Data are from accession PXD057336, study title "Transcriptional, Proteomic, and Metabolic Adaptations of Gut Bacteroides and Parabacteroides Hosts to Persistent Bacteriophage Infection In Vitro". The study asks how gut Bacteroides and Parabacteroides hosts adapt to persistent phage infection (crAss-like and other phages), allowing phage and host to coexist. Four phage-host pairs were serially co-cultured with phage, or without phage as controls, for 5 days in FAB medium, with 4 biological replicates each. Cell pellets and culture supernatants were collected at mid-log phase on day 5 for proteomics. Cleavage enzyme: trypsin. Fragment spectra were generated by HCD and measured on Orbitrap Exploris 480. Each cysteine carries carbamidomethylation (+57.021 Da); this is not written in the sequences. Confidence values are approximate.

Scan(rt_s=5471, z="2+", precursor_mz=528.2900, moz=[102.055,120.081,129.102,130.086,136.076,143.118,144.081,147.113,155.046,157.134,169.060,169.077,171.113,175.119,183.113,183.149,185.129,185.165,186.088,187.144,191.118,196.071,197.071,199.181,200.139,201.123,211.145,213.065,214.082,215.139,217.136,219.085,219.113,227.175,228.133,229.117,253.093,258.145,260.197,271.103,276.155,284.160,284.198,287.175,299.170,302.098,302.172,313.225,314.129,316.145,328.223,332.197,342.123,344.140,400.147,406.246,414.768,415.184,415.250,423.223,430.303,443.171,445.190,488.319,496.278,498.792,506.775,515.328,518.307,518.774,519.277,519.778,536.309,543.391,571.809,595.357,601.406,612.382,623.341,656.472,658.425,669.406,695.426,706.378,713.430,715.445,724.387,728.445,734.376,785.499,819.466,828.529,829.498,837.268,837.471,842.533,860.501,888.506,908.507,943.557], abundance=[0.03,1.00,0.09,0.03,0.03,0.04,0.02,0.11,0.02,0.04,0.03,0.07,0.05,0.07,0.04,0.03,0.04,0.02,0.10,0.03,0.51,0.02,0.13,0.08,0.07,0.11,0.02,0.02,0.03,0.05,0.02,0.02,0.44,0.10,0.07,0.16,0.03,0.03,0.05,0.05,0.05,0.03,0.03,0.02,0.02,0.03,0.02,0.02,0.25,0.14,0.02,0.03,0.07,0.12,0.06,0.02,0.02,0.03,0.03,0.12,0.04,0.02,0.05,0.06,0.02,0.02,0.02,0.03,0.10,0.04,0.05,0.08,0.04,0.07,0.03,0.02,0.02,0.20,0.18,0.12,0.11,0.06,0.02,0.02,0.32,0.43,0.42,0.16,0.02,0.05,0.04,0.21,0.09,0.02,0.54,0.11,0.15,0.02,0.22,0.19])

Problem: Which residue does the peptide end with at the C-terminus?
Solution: Lysine [K].

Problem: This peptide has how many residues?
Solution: It has 9 residues.

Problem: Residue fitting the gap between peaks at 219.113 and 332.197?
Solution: For a gap of 113.084, the match is leucine or isoleucine (L/I), with residue mass 113.084.

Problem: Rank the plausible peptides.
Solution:
  FALTSLFEK - high

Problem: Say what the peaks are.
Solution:
imm E 102.055
imm F 120.081
y1-H2O 129.102
y1-NH3 130.086
y1 147.113
internal-AL-CO 157.134
internal-SL-H2O 183.113
internal-AL 185.129
internal-LT-CO 187.144
a2 191.118
internal-SL 201.123
internal-LT 215.139
b2 219.113
y2-H2O 258.145
y2 276.155
internal-LTS-H2O 284.160
internal-LTS 302.172
b3 332.197
y3 423.223
precursor-NH3 2+ 519.778
y4 536.309
y5 623.341
y6-H2O 706.378
y6 724.387
y7-H2O 819.466
y7 837.471
y8 908.507

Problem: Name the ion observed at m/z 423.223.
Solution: Ion: y3. m/z: 423.223. Corresponds to the last 3 residues (FEK), charge 1+.

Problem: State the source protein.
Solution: Outer membrane protein beta-barrel domain-containing protein (BILFYP9_01214, A0A6N2SRB2, Bacteroides intestinalis), residues 266 to 274 (other genes whose proteins hold it: 5).

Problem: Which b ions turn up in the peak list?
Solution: b2 and b3.